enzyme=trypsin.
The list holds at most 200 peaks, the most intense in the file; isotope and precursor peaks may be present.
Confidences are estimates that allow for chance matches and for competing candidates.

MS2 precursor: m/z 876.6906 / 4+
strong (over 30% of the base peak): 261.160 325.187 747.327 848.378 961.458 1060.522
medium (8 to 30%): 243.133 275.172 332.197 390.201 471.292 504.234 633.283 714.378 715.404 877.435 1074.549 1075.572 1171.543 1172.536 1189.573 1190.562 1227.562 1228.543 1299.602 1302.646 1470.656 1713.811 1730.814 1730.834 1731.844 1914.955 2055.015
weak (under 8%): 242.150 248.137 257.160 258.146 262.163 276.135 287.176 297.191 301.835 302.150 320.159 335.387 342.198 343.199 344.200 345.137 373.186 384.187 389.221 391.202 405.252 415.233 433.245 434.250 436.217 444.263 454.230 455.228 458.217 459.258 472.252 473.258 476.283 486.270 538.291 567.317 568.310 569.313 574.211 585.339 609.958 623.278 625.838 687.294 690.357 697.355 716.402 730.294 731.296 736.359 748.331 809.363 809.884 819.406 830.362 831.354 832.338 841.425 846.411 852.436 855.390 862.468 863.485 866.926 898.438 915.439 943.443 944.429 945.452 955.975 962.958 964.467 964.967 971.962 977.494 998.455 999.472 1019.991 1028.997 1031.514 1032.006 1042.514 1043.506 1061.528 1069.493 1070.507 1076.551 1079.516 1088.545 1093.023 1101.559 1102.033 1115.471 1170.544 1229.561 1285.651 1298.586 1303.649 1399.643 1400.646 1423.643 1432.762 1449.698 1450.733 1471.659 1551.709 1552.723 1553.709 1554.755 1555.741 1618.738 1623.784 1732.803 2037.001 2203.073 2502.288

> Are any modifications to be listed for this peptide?
No.

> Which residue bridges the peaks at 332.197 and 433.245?
Gap 101.048: threonine (T), residue mass 101.048.

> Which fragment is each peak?
- y2, 275.172
- y3, 390.201
- y4, 504.234
- y5, 633.283
- y6, 747.327
- y7, 848.378
- y8, 961.458
- y9, 1060.522
- y10, 1189.573
- y11, 1302.646
- b2, 261.160
- b3, 332.197
- b4, 433.245
- b16, 1730.834
- b19, 2055.015
- b20^2+, 1101.559
- y2-H2O, 257.160
- y2-NH3, 258.146
- y6-NH3, 730.294
- y7-H2O, 830.362
- y7-NH3, 831.354
- y8-H2O, 943.443
- y8-NH3, 944.429
- y9-H2O, 1042.514
- y9-NH3, 1043.506
- y10-H2O, 1171.543
- b4-H2O, 415.233
- b5-H2O, 486.270
- b16-NH3, 1713.811
- b19-H2O, 2037.001
- b20-NH3^2+, 1093.023
- a4, 405.252
- internal LQ, 242.150
- internal LE, 243.133
- internal QF-CO, 248.137
- internal QF, 276.135
- internal FAT-H2O, 302.150
- internal FAT, 320.159
- internal PVQ, 325.187
- internal TNE, 345.137
- internal FLQ, 389.221
- internal PVQF, 472.252
- internal PVQFL, 585.339
- internal PVQFLE, 714.378
- b2 iso1, 262.163
- y3 iso1, 391.202
- b4 iso1, 434.250
- internal PVQF iso1, 473.258
- y6-NH3 iso1, 731.296
- y6 iso1, 748.331
- y9 iso1, 1061.528
- y10-H2O iso1, 1172.536
- y11 iso1, 1303.649

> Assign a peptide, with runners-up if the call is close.
LFATAGTADFLQEHDIPVQFLEVLTNENDQK
ID confidence: 0.99
Other possibilities: none close

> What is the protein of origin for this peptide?
Pyrimidine-specific carbamoyl phosphate synthase-aspartate carbamoyl transferase (SMACR_00930, A0A8S8ZWV7), residues 1393 to 1423.